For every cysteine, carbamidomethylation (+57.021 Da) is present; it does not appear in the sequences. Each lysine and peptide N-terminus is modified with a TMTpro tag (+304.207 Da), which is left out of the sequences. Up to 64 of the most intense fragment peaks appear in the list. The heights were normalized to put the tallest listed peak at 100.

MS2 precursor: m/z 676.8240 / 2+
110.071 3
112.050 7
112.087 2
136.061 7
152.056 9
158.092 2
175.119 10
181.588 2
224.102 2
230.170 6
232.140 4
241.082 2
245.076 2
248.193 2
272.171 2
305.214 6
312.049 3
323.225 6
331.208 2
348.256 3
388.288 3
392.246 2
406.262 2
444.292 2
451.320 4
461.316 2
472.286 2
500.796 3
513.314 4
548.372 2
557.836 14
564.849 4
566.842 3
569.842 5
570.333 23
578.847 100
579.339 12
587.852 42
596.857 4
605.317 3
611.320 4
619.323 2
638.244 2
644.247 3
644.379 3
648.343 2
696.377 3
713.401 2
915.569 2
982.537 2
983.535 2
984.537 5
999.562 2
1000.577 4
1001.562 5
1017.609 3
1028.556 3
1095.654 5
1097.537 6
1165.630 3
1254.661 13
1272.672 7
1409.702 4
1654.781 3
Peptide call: RNS[Phospho]S[Phospho]LVGR, probability 90%
Modifications: phosphorylation on S3 and phosphorylation on S4 | Error: -0.1 ppm | Bond coverage: 5 of 7 | Protein match: Dedicator of cytokinesis protein 7 (Dock7, Q8R1A4) | Position in protein: 437-444
Labelled peaks: immonium R-NH3 (112.087); y1-NH3 (158.092); y1 (175.119); y2 (232.140); cleaved tag (305.214); y3 (331.208); y4 (444.292); b1 (461.316); y5-H3PO4 (513.314); b3-H3PO4 (644.379)

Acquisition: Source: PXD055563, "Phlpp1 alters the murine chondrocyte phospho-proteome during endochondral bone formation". The biological material was derived from Mus musculus. Conditions of this sample: material: chondrocytes; extract: phosphopeptide enriched (Fe-NTA); fraction: 09. For digestion, trypsin was used. Spectra were acquired on Orbitrap Fusion Lumos.